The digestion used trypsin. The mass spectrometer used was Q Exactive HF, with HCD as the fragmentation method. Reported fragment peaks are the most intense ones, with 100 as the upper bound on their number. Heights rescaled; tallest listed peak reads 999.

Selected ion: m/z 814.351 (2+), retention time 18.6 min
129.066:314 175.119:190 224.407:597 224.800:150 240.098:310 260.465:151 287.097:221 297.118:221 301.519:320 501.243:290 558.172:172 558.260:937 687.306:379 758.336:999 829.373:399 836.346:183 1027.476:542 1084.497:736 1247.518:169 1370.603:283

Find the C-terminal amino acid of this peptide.
It is arginine (R).

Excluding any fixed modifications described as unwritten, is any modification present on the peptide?
None to report.

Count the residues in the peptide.
Residue count: 18.

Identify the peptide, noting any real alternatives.
EQGGGDGPTAAEGPGGDR 99%

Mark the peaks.
y8 758.34, y6 558.26, y12 1084.50, y11 1027.48, y9 829.37, y7 687.31, b2-H2O 240.10, y5 501.24, y16 1370.60, int(GGGD) 287.10, b3-H2O 297.12, y1 175.12

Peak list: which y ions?
y1, y5, y6, y7, y8, y9, y11, y12 and y16.

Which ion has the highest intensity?
Peak at m/z 758.336, assigned y8: the last 8 residues (AEGPGGDR), charge 1+.

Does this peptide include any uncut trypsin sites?
Zero missed sites.

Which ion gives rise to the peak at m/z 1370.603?
Ion y16 is the peak at m/z 1370.603: the last 16 residues (GGGDGPTAAEGPGGDR), charge 1+.